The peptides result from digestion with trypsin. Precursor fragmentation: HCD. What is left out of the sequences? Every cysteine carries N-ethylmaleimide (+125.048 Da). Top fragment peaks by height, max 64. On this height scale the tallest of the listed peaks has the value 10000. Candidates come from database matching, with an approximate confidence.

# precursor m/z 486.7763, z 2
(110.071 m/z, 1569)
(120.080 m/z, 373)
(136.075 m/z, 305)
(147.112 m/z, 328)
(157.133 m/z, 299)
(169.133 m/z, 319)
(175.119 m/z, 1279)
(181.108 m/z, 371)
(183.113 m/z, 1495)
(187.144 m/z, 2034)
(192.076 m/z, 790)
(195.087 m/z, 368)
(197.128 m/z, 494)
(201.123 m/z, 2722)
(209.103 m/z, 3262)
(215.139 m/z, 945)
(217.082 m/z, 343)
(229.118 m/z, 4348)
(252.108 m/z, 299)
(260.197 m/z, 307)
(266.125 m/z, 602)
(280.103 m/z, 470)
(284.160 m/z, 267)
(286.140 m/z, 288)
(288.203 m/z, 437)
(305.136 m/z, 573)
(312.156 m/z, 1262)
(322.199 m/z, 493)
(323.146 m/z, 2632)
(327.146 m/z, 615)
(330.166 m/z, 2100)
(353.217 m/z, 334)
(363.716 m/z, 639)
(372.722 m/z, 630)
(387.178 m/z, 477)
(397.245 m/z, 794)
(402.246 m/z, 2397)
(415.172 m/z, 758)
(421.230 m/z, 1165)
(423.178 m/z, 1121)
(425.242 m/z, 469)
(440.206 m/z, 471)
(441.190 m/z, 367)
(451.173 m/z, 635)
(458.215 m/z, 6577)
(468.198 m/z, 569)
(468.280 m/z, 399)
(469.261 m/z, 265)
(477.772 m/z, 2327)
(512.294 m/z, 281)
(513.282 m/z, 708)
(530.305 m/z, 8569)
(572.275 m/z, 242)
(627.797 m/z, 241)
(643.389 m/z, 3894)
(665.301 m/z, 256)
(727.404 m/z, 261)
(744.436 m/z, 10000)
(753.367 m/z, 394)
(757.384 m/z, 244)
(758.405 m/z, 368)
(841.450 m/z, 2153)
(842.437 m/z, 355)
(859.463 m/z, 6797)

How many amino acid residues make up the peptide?
Number of residues: 8.

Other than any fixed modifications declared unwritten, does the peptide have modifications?
No.

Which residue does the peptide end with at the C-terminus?
Arginine, symbol R.

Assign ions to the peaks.
y1 (175.119) | int(TL-CO) (187.144) | int(TL-H2O) (197.128) | a2 (201.123) | int(TL) (215.139) | int(DT) (217.082) | b2 (229.118) | y2 (288.203) | b3-H2O (312.156) | y5^2 (322.199) | b3 (330.166) | y6-H2O^2 (363.716) | y6^2 (372.722) | y3 (402.246) | y7-H2O^2 (421.230) | b4-H2O (425.242) | prec-H2O^2 (477.772) | y4-H2O (512.294) | y4-NH3 (513.282) | y4 (530.305) | y5 (643.389) | y6-NH3 (727.404) | y6 (744.436) | y7-H2O (841.450) | y7-NH3 (842.437) | y7 (859.463)

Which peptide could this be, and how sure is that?
LDTLQNLR, confident

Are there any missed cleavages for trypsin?
No site was missed.

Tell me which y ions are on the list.
y1, y2, y3, y4, y5, y6 and y7.

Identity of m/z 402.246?
m/z 402.246 corresponds to y3, i.e. the last 3 residues (NLR), charge 1+.